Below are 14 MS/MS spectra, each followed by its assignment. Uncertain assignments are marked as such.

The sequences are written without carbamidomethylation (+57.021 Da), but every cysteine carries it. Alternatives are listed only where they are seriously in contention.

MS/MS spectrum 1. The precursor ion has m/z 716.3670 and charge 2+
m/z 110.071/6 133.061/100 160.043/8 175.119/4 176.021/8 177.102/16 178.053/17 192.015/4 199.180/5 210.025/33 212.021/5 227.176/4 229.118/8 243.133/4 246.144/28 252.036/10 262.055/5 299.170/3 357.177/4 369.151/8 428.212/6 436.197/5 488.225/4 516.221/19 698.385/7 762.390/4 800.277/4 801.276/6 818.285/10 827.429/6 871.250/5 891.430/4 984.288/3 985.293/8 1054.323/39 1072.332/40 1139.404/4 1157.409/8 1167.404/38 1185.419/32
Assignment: no confident match

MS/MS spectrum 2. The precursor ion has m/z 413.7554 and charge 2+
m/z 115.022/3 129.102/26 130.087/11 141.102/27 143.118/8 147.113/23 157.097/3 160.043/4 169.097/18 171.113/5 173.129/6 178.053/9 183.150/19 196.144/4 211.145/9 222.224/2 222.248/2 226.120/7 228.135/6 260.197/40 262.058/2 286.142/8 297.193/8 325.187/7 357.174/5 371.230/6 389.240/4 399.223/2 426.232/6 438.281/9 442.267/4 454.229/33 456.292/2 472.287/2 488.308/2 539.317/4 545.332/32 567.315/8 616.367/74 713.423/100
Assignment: LPAGVEIK
Assignment confidence: firm
Lower-ranked matches: none
Peak labels:
713.423 y7
616.367 y6
260.197 y2
454.229 internal-PAGVE
545.332 y5
141.102 internal-PA-CO
129.102 y1-H2O
147.113 y1
183.150 a2
169.097 internal-PA
130.087 y1-NH3
211.145 b2
286.142 internal-GVE
567.315 b6
325.187 internal-PAGV
226.120 internal-PAG
371.230 y3-H2O
228.135 internal-AGV
539.317 a6
389.240 y3
157.097 internal-GV
399.223 internal-GVEI
488.308 y4

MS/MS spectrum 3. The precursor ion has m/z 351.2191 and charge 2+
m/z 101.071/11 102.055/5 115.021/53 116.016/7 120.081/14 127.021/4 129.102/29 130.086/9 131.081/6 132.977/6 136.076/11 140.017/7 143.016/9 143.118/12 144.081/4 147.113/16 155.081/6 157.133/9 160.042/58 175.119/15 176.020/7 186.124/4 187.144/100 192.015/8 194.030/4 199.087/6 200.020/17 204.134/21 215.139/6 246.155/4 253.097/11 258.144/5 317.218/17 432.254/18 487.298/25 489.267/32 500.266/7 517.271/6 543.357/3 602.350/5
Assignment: no peptide assigned

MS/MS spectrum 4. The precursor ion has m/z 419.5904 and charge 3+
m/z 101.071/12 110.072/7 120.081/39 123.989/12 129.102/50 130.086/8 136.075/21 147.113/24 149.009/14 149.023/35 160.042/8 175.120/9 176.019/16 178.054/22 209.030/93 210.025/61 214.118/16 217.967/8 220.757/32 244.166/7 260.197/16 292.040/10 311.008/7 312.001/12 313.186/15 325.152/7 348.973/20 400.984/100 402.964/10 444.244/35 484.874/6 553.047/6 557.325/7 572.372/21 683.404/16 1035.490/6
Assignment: KSLDIQGGVVIK
Assignment confidence: good
Lower-ranked matches: none
Peak labels:
129.102 y1-H2O
444.244 b4
147.113 y1
572.372 y6
260.197 y2
683.404 y7-NH3
101.071 Q immonium
130.086 y1-NH3
557.325 b5

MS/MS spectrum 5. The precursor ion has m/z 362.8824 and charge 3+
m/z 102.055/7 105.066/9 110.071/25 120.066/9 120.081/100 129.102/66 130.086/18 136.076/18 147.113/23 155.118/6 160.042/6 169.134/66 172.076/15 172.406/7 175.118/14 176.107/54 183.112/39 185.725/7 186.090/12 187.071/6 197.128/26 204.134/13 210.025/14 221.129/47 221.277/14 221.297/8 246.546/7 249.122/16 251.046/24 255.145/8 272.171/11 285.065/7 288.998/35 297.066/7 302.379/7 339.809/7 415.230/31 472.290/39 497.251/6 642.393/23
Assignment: FTPVVKPNGK
Assignment confidence: good
Lower-ranked matches: none
Peak labels:
120.081 F immonium
129.102 y1-H2O
221.129 a2
415.230 y4
642.393 y6
147.113 y1
130.086 y1-NH3
249.122 b2
204.134 y2

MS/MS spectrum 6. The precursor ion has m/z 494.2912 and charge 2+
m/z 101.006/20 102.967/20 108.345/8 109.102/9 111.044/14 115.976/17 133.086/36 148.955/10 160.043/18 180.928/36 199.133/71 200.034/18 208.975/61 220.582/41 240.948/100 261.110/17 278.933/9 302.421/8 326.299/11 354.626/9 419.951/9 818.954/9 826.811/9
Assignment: unknown

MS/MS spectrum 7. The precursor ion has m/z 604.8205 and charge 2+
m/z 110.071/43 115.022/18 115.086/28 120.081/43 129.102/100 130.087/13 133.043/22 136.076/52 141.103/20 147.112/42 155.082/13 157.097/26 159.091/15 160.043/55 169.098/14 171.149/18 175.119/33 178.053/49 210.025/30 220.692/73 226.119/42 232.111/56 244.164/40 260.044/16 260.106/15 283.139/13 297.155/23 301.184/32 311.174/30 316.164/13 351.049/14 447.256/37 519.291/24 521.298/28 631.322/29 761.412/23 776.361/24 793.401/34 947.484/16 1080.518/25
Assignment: KGFDEAFLGPK
Assignment confidence: fair
Lower-ranked matches: none
Peak labels:
129.102 y1-H2O
120.081 F immonium
147.112 y1
244.164 y2
301.184 y3
1080.518 y10
761.412 y7
169.098 b2-NH3
130.087 y1-NH3
316.164 b3-NH3

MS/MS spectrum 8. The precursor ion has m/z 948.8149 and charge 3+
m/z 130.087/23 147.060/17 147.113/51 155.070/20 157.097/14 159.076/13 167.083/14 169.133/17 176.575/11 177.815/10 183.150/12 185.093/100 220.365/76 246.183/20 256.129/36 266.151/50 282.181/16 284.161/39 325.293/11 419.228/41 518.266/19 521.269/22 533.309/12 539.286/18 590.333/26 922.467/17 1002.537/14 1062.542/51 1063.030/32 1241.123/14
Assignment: not identified

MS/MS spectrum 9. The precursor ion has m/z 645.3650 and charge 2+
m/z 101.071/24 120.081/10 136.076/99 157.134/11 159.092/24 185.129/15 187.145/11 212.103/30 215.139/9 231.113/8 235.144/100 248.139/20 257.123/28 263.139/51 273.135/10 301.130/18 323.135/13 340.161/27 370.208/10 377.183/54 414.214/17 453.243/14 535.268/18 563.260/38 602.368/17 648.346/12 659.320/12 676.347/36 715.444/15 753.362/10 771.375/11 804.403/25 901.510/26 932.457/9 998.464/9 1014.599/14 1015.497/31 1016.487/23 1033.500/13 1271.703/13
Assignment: QFLGELGLSLGR
Assignment confidence: fair
Lower-ranked matches: none
Peak labels:
901.510 y9
101.071 a1
248.139 a2
602.368 y6
715.444 y7
1014.599 y10
120.081 F immonium

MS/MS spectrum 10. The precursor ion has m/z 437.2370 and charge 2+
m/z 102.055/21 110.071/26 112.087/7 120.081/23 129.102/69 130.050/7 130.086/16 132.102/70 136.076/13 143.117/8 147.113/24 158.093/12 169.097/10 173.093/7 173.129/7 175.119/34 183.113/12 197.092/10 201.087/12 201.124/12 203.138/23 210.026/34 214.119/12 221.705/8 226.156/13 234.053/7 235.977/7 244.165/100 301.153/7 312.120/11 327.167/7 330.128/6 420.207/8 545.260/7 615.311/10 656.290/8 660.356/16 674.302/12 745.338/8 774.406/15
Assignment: VNSLTDPK
Assignment confidence: good
Lower-ranked matches: none
Peak labels:
244.165 y2
129.102 y1-H2O
147.113 y1
130.086 y1-NH3
660.356 y6
774.406 y7
226.156 y2-H2O
214.119 b2
197.092 b2-NH3
301.153 b3

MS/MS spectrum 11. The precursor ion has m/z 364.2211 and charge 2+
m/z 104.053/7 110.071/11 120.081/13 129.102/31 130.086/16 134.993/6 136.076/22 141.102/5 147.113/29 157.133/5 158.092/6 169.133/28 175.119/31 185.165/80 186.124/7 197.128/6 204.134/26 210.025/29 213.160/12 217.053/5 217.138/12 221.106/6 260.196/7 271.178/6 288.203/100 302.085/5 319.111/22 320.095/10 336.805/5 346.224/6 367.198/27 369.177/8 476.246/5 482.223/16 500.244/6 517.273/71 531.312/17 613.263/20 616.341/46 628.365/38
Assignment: VPAAELK
Assignment confidence: tentative
Lower-ranked matches: none
Peak labels:
628.365 y6
129.102 y1-H2O
147.113 y1
169.133 a2
531.312 y5
130.086 y1-NH3
260.196 y2
197.128 b2

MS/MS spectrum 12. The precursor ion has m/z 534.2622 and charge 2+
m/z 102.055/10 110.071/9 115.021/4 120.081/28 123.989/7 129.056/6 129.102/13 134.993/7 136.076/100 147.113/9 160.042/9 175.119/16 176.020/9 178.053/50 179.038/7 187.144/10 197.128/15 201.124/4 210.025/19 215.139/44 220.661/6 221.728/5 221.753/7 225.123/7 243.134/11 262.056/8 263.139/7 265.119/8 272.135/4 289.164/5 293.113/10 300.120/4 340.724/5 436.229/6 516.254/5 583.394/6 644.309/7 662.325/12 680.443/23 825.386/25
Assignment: ELYEPFNR
Assignment confidence: good
Lower-ranked matches: none
Peak labels:
136.076 Y immonium
215.139 a2
120.081 F immonium
825.386 y6
175.119 y1
662.325 y5
243.134 b2
293.113 internal-YE
102.055 a1
265.119 internal-YE-CO
644.309 y5-H2O
225.123 b2-H2O
436.229 y3
289.164 y2
516.254 y4-NH3
272.135 y2-NH3

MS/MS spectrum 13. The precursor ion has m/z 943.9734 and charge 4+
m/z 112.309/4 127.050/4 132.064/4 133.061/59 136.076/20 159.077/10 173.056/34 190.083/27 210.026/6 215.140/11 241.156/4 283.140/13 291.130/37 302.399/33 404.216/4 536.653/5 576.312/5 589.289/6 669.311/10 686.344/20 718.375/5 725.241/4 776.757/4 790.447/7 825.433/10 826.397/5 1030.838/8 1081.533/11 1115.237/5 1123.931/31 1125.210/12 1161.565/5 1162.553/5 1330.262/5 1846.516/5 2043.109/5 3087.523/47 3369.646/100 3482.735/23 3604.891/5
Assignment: no confident match

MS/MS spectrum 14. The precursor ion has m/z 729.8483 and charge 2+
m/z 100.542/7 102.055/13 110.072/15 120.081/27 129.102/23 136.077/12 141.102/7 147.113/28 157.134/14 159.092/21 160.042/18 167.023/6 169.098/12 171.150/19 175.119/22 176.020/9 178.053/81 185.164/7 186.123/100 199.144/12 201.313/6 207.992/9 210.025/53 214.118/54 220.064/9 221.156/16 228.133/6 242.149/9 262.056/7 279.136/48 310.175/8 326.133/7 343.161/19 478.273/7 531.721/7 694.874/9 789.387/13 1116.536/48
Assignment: NVEPTEAGGFFYK
Assignment confidence: good
Lower-ranked matches: none
Peak labels:
186.123 a2
214.118 b2
1116.536 y10
147.113 y1
120.081 F immonium
129.102 y1-H2O
343.161 b3
789.387 y7
102.055 E immonium
136.077 Y immonium
310.175 y2
326.133 b3-NH3

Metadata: Digested with trypsin. Spectra from Orbitrap Fusion. Fragment m/z values are singly charged equivalents where a charge could be assigned, and as recorded otherwise.